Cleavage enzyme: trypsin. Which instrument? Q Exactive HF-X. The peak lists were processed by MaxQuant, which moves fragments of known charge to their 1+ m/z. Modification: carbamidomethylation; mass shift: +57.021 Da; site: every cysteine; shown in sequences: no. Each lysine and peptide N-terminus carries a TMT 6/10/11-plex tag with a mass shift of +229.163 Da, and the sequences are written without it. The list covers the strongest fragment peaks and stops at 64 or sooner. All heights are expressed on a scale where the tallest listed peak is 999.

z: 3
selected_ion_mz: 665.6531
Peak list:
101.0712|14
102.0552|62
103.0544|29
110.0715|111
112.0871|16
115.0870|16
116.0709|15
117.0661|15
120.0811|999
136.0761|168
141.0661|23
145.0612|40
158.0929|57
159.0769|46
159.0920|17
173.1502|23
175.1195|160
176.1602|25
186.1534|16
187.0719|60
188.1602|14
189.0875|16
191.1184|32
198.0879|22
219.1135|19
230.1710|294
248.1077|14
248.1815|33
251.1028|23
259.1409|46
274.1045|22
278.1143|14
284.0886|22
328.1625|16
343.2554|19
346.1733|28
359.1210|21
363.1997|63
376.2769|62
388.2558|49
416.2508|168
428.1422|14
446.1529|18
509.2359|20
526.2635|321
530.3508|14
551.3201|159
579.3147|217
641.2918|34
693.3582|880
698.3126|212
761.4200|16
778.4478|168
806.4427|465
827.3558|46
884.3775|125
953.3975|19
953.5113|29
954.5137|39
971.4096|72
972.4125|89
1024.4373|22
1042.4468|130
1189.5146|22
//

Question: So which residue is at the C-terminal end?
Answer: Arginine (R)

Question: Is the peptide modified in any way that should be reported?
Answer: No reportable modification.

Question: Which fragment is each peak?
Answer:
- 102.06: imm(E)
- 112.09: imm(R-17)
- 117.07: SG-28 internal
- 120.08: imm(F)
- 136.08: imm(Y)
- 141.07: AS-18 internal
- 145.06: SG internal
- 158.09: y1-17
- 159.08: AS internal
- 159.09: imm(W)
- 175.12: y1
- 187.07: GE internal
- 189.09: ST internal
- 191.12: FA-28 internal
- 219.11: FA internal
- 230.17: cleaved tag
- 251.10: YS internal
- 259.14: y2-17
- 274.10: SGE internal
- 278.11: YN internal
- 346.17: y3-17
- 359.12: GEGD internal
- 363.20: y3
- 388.26: a1
- 416.25: b1
- 509.24: y4-17
- 526.26: y4
- 551.32: a2
- 579.31: b2
- 641.29: y5
- 693.36: b3
- 698.31: y6
- 778.45: a4
- 806.44: b4
- 827.36: y7
- 884.38: y8
- 953.40: y9-18
- 953.51: b5
- 971.41: y9
- 1024.44: y10-18
- 1042.45: y10
- 1189.51: y11

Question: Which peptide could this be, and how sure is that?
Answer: WYNLFASGEGDYSTR - confident, 99%

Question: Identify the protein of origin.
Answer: Prolyl 4-hydroxylase subunit alpha-1 (P4HA1, P13674), residues 485 to 499.